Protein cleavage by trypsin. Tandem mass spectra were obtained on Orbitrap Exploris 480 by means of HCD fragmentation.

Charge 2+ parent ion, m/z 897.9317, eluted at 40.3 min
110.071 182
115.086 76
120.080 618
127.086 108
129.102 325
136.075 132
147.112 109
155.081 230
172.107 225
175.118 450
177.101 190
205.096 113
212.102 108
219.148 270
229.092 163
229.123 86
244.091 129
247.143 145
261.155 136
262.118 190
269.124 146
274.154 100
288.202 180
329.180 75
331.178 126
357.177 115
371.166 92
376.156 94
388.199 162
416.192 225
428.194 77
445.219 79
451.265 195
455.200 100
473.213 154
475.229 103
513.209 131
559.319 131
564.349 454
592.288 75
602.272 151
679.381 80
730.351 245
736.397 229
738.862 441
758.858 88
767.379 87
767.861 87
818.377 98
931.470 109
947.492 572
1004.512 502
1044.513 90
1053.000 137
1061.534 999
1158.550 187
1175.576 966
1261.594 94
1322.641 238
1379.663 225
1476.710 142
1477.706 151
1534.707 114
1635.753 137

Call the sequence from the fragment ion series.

Precursor (2+) at m/z 897.9317: neutral mass 1793.849 Da.

The y ions, taken from the C-terminus, build up from water plus a proton (19.018):
y1 175.118: +156.100 = R
y2 288.202: +113.084 = L/I
y3 451.265: +163.063 = Y
y4 564.349: +113.084 = L/I
y5 679.381: +115.032 = D
y6 736.397: +57.016 = G
y8 947.492: +211.095 = possibly N + P (order not shown)
y9 1004.512: +57.020 = G
y10 1061.534: +57.022 = G
y11 1175.576: +114.042 = N
y12 1322.641: +147.065 = F
y13 1379.663: +57.022 = G
y14 1476.710: +97.047 = P
From the last y ion up to MH+: 318.15 = a gap that this step does not resolve

The b series goes from the N-terminus, and its starting value is a proton (1.007):
b2 205.096: +204.089 = possibly F + G (order not shown)
b3 262.118: +57.022 = G
b5 416.192: +154.074 = possibly G + P (order not shown)
b6 473.213: +57.021 = G

From b 262.118, y 1476.710 and the neutral mass: 57.04 = G

That gives (204.089 Da)GGPGFNGG(211.095 Da)GDLYLR; these steps do not settle the rest. Any L could be I.

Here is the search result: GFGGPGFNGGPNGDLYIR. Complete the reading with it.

GF accounts for the 204.089 gap (calc. 204.090).
PN accounts for the 211.095 gap (calc. 211.096).
The peptide's calculated mass is 1793.849 Da.

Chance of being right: 99%
Fragment ions:
175.118: y1
288.202: y2
451.265: y3
564.349: y4
679.381: y5
736.397: y6
947.492: y8
1004.512: y9
1061.534: y10
1175.576: y11
1322.641: y12
1379.663: y13
1476.710: y14
738.862: y14^2
767.379: y15^2
205.096: b2
262.118: b3
416.192: b5
473.213: b6
1044.513: y10-17
1158.550: y11-17
730.351: y14-17^2
758.858: y15-17^2
455.200: b6-18
602.272: b7-18
177.101: a2
388.199: a5
445.219: a6
127.086: int(GP-28)
155.081: int(GP)
212.102: int(PN)
229.092: int(NGG)
269.124: int(GPN)
120.080: imm(F)
136.075: imm(Y)
1477.706: y14+i